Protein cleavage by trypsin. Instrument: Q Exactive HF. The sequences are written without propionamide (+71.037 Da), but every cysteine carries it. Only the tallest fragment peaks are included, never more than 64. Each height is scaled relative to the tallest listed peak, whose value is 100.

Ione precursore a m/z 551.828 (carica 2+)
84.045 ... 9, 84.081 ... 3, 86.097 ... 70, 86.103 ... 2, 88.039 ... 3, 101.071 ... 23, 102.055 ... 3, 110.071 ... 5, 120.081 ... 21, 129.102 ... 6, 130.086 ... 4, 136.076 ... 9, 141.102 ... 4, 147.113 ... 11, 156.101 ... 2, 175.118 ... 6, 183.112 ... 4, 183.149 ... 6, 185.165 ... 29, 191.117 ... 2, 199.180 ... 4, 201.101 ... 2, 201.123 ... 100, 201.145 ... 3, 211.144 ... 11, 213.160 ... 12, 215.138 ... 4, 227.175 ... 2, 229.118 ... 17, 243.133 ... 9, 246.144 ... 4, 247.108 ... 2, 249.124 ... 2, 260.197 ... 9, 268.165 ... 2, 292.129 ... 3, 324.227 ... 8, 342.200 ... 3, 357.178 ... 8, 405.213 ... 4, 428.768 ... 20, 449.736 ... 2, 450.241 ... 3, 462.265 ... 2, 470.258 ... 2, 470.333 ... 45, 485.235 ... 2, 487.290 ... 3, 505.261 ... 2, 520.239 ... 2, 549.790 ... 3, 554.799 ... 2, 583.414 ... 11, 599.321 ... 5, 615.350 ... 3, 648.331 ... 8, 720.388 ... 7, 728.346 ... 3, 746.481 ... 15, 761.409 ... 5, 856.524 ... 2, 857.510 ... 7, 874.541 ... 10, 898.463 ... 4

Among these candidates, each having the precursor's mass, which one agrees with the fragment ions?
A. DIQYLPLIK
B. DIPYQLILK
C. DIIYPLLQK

Best fit: A

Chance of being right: 0.99
What each peak is:
84.045,imm(Q-17)
84.081,imm(K-17)
86.097,imm(L/I)
88.039,a1
101.071,imm(Q)
129.102,y1-18
130.086,y1-17
136.076,imm(Y)
147.113,y1
183.149,internal LP-28
199.180,internal LI-28
201.123,a2
211.144,internal LP
227.175,internal LI
229.118,b2
260.197,y2
292.129,internal QY
324.227,internal LPL
357.178,b3
405.213,internal IQY
470.333,y4
487.290,internal YLPL
520.239,b4
583.414,y5
746.481,y6
857.510,y7-17
874.541,y7